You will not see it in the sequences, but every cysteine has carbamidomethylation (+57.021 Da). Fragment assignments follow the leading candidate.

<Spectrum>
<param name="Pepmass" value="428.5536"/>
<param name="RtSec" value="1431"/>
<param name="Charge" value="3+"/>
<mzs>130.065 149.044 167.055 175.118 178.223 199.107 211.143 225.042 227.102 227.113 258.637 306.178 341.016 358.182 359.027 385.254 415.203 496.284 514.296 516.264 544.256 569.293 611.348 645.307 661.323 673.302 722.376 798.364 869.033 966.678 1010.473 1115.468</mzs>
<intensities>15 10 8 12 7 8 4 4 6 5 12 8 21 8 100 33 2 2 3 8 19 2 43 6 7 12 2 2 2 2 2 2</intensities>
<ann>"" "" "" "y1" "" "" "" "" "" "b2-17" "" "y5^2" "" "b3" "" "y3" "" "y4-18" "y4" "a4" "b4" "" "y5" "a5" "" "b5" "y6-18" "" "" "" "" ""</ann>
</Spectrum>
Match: SRNWEPEPLR
Match confidence: secure, 99%
Molecular formula: C56H86N18O17 | Monoisotopic mass: 1282.6418 Da | Backbone bonds with an ion: 6 of 9 | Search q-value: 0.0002 | Precursor neutral mass: 1282.639 Da

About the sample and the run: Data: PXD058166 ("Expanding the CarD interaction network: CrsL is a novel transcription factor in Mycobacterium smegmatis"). Organism: Mycolicibacterium smegmatis. Sample conditions: material: cells; genotype: ApeB-FLAG; treatment: anhydrotetracycline induction; dose: 10 ng/mL anhydrotetracycline; time: stationary phase (24 h); medium: Middlebrook 7H9 with 0.2% glycerol and 0.05% Tween 80; extract: anti-FLAG immunoprecipitation eluate. Enzyme used for proteolysis: trypsin. The instrument in this experiment was Orbitrap Fusion Lumos; ions were fragmented by HCD.